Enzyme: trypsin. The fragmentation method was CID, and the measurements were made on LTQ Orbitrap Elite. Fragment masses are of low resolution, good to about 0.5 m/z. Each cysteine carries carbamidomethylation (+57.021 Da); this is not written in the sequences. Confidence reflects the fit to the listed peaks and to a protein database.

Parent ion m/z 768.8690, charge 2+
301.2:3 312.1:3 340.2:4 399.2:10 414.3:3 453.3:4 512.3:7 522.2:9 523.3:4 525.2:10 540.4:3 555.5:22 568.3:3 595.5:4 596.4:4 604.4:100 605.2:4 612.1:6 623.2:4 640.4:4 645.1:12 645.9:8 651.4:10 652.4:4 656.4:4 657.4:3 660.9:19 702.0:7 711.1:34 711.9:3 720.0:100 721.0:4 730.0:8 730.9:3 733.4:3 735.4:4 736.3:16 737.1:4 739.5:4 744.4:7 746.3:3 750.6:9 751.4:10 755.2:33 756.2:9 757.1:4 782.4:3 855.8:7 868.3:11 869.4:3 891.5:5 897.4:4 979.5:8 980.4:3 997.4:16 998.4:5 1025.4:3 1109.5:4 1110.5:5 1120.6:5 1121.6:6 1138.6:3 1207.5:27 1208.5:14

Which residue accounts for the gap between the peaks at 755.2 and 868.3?
gap=113.1; residue=leucine or isoleucine (L/I); residue mass=113.1

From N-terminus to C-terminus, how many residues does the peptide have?
The peptide is 13 residues long.

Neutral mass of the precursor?
1535.723 Da = 2 × (m/z − 1.00728).

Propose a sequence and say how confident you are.
ESLPIELDQLS[Phospho]GR
Est. probability: 99%

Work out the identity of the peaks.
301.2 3 y3-H3PO4
312.1 3 b3-H2O
340.2 4 none
399.2 10 y3 or a4
414.3 3 y4-H3PO4
453.3 4 none
512.3 7 none
522.2 9 b5-H2O
523.3 4 b5-H2O 13C
525.2 10 none
540.4 3 b5
555.5 22 y10-H3PO4++
568.3 3 none
595.5 4 none
596.4 4 none
604.4 100 y10++
605.2 4 none
612.1 6 none
623.2 4 y5-NH3
640.4 4 none
645.1 12 none
645.9 8 none
651.4 10 b6-H2O
652.4 4 b6-H2O 13C
656.4 4 none
657.4 3 none
660.9 19 y11++
702.0 7 none
711.1 34 none
711.9 3 none
720.0 100 precursor-H3PO4++
721.0 4 none
730.0 8 none
730.9 3 none
733.4 3 none
735.4 4 none
736.3 16 none
737.1 4 none
739.5 4 none
744.4 7 none
746.3 3 none
750.6 9 none
751.4 10 none
755.2 33 y6
756.2 9 y6 13C
757.1 4 none
782.4 3 b7
855.8 7 none
868.3 11 y7
869.4 3 y7 13C
891.5 5 none
897.4 4 b8
979.5 8 none
980.4 3 none
997.4 16 y8
998.4 5 y8 13C
1025.4 3 b9
1109.5 4 y10-H3PO4
1110.5 5 none
1120.6 5 b10-H2O
1121.6 6 b10-NH3
1138.6 3 b10
1207.5 27 y10
1208.5 14 y10 13C

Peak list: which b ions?
b5, b7, b8, b9 and b10.

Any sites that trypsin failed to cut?
Zero missed sites.

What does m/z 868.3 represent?
At m/z 868.3: y7, corresponding to the last 7 residues (LDQLSGR), charge 1+.

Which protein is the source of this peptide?
Oxidation resistance protein 1 (Oxr1, Q4KMM3), residues 284 to 296.